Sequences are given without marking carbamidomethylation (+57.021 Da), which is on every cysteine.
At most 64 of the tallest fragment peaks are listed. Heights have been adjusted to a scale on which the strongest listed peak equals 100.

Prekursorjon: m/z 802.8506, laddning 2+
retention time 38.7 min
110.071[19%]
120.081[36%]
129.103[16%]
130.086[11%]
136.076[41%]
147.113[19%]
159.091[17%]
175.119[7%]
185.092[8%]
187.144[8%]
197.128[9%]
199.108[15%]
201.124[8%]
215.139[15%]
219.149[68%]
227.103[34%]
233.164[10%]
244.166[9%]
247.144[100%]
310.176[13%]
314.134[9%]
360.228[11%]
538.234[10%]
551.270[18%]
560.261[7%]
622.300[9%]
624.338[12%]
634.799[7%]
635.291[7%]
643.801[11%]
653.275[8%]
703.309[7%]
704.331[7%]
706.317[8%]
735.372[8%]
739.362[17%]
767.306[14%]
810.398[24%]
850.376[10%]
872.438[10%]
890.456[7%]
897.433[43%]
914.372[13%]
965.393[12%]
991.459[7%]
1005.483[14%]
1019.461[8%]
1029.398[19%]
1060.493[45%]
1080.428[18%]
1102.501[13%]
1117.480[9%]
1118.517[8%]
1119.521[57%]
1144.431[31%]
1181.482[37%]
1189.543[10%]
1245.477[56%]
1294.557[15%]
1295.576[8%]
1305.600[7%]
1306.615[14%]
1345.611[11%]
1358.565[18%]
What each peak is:
120.081 imm. F
129.103 y1-H2O
130.086 y1-NH3
147.113 y1
219.149 a2
244.166 y2
247.144 b2
360.228 b3
538.234 y4
703.309 y6-CH4SO
767.306 y6
850.376 y7-CH4SO
914.372 y7
1029.398 y8
1080.428 y9-CH4SO
1144.431 y9
1181.482 y10-CH4SO
1245.477 y10
1294.557 y11-CH4SO
1358.565 y11
Suggested sequence: VFITDDFNDM[+15.9949]M[+15.9949]PK
Match confidence: almost certain
Could also be: none
Mods: oxidation on M10 and oxidation on M11
Calculated monoisotopic mass: 1603.6898 Da
Mass error: -2.0 ppm
Bond coverage: 9 of 12
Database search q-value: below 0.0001
Measured neutral mass: 1603.687 Da
Probably mixed in: GAWVHPEIDNPEYSADSNIYK, 3+, precursor 802.37. Ions: y2 310.176, b5 551.270, y5 624.338, y6 739.362, y7 810.398, b8 890.456, y8 897.433, b9 1005.483, y9 1060.493, b10 1119.521, y10 1189.543, b12 1345.611

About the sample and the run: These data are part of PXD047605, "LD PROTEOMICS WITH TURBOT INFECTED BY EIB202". The sample derives from Scophthalmus maximus. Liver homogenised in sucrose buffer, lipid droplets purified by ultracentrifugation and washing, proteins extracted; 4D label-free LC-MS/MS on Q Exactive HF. Experimental condition: material: liver lipid droplets; time: 48 hours post-injection; treatment: PBS injection (control). For digestion, trypsin was used. Acquisition details: instrument Q Exactive HF, fragmentation HCD.